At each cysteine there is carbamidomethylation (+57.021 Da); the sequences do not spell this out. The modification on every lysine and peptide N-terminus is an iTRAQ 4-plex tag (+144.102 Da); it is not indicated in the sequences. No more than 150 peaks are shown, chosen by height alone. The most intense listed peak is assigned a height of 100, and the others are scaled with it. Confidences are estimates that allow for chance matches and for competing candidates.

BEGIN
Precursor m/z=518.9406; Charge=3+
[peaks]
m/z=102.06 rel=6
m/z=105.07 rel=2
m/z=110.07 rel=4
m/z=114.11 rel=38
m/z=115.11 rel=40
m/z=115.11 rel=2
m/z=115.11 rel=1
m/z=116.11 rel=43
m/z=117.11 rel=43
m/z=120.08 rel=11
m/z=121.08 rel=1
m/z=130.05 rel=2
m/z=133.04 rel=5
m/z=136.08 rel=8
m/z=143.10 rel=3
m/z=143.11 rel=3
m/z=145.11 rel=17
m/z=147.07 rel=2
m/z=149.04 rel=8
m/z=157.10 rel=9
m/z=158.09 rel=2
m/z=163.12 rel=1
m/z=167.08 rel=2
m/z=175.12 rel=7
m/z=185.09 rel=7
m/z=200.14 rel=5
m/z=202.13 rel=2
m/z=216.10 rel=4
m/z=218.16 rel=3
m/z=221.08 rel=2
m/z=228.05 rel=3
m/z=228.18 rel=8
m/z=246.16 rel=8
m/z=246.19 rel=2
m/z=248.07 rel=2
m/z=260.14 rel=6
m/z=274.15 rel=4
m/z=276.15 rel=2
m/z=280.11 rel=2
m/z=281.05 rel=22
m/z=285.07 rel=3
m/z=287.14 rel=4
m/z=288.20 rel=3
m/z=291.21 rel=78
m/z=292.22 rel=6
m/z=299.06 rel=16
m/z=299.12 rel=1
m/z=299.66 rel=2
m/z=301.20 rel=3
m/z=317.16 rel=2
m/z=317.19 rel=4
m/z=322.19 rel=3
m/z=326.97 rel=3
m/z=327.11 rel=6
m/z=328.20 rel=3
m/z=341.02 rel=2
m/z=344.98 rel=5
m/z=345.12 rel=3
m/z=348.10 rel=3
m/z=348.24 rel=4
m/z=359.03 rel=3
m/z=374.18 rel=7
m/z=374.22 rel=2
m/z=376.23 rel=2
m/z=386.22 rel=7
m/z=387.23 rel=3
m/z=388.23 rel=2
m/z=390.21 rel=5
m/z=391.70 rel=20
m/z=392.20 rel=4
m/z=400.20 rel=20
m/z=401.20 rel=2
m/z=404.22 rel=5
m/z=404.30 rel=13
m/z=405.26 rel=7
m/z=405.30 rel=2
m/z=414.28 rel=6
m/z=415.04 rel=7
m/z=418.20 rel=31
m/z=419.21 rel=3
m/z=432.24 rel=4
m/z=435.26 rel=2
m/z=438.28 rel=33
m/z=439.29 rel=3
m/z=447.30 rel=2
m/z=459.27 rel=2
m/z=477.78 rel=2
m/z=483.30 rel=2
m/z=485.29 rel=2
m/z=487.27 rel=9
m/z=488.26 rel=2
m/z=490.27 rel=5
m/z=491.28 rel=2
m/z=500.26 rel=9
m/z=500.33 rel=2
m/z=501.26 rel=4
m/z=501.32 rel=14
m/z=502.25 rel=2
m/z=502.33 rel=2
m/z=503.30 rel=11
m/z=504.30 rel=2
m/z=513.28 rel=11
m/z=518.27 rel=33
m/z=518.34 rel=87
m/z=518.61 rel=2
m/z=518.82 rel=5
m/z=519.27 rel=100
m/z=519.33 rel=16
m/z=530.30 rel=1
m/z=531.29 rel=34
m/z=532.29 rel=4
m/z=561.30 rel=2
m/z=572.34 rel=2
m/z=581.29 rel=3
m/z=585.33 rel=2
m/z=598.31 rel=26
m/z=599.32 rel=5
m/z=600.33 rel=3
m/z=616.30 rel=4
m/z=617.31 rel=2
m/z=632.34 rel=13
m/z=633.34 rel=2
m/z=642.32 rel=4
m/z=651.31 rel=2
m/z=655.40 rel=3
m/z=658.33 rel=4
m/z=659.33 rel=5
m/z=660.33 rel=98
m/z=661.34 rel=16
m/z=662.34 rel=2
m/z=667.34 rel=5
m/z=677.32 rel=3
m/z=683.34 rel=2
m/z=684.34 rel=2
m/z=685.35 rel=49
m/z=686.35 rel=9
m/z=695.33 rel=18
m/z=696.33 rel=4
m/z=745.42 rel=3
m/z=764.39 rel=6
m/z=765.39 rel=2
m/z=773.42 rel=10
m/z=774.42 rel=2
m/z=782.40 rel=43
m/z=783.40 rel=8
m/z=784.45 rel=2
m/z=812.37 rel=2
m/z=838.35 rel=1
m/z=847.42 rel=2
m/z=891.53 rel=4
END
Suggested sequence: DGTIEIPSCFK - 99%
Modified residues: only the fixed ones | Formula: C63[13C]6H111N15[15N]2O21S | Calculated mass: 1553.8003 Da | Error: -0.2 ppm | Share of listed intensity explained: 57% | Backbone bonds with an ion: 10 of 10 | Residues the ladder does not order: none
Assignments: b5 660.33, y1 291.21, y4 685.35, reporter 117.11, y5 782.40, reporter 116.11, reporter 115.11, reporter 114.11, b4 531.29, y2 438.28, b3 418.20, y3 598.31, b3-H2O 400.20, y5++ 391.70, intact tag 145.11, b5 iso1 661.34, a5 632.34, imm(F) 120.08, a4 503.30, b4-H2O 513.28, b6 773.42, internal-PS-CO 157.10, y4 iso1 686.35, y5 iso1 783.40, internal-PS 185.09, y5-H2O 764.39, b1 260.14, imm(E) 102.06, y1 iso1 292.22, internal-PSC-H2O 327.11, a3 390.21, y3 iso1 599.32, imm(C(cam)) 133.04, y4-H2O 667.34, b4 iso1 532.29, b5-H2O 642.32, y5++ iso1 392.20, y2 iso1 439.29, internal-PSC 345.12, b3 iso1 419.21, a6 745.42, y3-NH3 581.29, b2 317.16, a5 iso1 633.34, a4 iso1 504.30, b6 iso1 774.42, b5 iso2 662.34, internal-SC 248.07, internal-GTIE 401.20, y3++ 299.66, internal-PS-H2O 167.08, y5-H2O iso1 765.39, reporter 115.11, reporter 115.11, imm(F) iso1 121.08

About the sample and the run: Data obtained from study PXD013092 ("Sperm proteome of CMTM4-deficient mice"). Material from Mus musculus was analysed. Cmtm4 knockout mice made by CRISPR-Cas9 show male infertility. Sperm proteins from pooled knockout and wild-type mice were compared by iTRAQ-labelled quantitative proteomics. Sample conditions: material: sperm; itraq mix: Cmtm4 knockout and wild type. The sample was digested using trypsin. Source instrument: Q Exactive.